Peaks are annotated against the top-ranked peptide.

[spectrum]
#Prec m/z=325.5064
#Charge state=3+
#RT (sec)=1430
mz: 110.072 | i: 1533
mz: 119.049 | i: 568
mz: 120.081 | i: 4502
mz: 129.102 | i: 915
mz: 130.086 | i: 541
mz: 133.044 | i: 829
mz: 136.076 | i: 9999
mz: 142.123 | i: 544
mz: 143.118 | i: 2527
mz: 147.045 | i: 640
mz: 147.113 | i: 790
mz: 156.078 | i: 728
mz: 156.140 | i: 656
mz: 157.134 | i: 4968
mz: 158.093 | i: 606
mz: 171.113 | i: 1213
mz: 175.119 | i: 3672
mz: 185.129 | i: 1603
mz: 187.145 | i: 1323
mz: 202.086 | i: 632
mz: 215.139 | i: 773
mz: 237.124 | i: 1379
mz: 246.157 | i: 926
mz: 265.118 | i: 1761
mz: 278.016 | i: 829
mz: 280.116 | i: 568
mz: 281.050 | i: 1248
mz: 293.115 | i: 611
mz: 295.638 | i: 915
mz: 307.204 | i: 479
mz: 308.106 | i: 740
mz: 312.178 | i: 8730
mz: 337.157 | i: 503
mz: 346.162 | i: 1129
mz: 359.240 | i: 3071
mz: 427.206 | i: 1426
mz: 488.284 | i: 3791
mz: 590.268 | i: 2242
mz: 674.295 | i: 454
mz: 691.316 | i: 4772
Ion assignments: 175.12 is y1; 312.18 is y2; 427.21 is y3; 590.27 is y4; 295.64 is y4++; 691.32 is y5; 346.16 is y5++; 171.11 is b2; 158.09 is y1-NH3; 674.30 is y5-NH3; 337.16 is y5-H2O++; 143.12 is a2; 157.13 is int AL-CO; 185.13 is int AL; 187.15 is int LT-CO; 215.14 is int LT; 237.12 is int TY-CO; 265.12 is int TY; 110.07 is imm H; 136.08 is imm Y
Leading candidate: VALTYDHR
ID confidence: high
Modified residues: none
Elemental formula: C43H67N13O13
Error: -0.8 ppm
Matched intensity: 69%
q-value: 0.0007
Residues whose order the peaks leave open: V1-A2

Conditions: The sample derives from Homo sapiens. The sample: material: laser-microdissected kidney biopsy tissue (FFPE); clinical group: idiopathic nephrotic syndrome. The digesting enzyme was trypsin. Precursors were fragmented using HCD; instrument: Orbitrap Exploris 480.